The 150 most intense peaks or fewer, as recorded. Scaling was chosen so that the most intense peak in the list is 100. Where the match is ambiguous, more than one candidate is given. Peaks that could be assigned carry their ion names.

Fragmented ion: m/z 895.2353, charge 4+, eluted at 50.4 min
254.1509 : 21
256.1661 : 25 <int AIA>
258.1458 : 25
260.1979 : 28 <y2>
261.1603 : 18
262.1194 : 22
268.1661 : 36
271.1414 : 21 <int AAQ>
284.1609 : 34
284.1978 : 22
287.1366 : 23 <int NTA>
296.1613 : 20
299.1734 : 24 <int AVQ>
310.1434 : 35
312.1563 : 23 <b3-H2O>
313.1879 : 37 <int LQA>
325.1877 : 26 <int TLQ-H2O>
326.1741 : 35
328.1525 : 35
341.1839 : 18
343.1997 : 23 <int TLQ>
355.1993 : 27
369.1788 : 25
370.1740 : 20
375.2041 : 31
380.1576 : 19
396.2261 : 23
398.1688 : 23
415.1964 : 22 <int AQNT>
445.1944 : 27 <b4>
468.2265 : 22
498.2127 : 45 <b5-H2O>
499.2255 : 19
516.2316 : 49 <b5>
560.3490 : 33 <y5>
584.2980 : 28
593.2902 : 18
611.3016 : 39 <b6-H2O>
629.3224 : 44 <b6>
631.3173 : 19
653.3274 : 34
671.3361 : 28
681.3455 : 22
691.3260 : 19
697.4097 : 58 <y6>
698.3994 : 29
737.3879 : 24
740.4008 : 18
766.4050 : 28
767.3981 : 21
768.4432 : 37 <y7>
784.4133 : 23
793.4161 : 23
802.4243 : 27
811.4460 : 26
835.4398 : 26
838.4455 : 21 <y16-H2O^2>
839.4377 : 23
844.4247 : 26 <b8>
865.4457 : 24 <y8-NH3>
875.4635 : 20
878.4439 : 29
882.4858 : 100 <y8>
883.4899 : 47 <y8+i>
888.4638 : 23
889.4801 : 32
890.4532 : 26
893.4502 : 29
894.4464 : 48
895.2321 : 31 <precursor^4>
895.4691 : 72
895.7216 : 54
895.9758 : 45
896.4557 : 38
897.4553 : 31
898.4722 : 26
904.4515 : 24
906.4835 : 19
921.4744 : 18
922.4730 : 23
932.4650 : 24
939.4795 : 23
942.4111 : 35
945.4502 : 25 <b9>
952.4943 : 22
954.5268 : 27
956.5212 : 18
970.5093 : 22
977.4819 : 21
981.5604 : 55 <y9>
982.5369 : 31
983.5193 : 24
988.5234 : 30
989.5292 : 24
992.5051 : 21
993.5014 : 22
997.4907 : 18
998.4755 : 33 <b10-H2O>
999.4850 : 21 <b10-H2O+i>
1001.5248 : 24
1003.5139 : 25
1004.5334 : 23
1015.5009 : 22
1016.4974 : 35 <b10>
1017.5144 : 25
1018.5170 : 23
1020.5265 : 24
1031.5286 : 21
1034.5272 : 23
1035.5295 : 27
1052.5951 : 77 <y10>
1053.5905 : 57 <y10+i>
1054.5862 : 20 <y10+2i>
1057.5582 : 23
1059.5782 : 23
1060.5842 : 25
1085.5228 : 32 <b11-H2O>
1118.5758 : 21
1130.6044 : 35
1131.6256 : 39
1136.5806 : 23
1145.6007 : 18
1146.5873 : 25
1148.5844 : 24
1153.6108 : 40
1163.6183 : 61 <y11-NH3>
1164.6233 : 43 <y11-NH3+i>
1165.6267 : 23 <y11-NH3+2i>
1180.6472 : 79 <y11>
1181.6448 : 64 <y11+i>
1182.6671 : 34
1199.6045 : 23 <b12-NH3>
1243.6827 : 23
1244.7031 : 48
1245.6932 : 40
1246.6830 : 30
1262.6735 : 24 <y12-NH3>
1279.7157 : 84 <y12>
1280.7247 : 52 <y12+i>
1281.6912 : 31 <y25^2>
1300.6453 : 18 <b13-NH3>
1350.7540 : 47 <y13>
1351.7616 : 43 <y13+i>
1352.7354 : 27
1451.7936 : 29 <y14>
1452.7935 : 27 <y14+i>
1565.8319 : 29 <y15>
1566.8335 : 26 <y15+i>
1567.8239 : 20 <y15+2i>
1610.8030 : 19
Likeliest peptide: SLEDALSQTASITLQAIAAQNTAVQAVNAHSNVLK
Est. probability: 99%
Formula: C152H257N45O54
Bonds covered: 18 of 34
Protein match: MICOS complex subunit MIC60 (IMMT, H0VLA9)
Location: 221-255
Observed mass: 3576.912 Da
Order not fixed by the main ion series: S1-D4, S7-Q8, S11-Q20, S31-V33, L34-K35

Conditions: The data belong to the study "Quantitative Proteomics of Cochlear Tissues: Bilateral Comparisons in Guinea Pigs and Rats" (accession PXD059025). The study's record names Rattus norvegicus and Cavia porcellus. Sample details: run type: fraction series; material: cochlea (whole tissue); health: healthy; extract: SDS-PAGE in-gel trypsin digest; fraction: gel slice 4. Digestion of the proteins employed trypsin. Fragmentation was carried out by HCD, with Q Exactive as the instrument.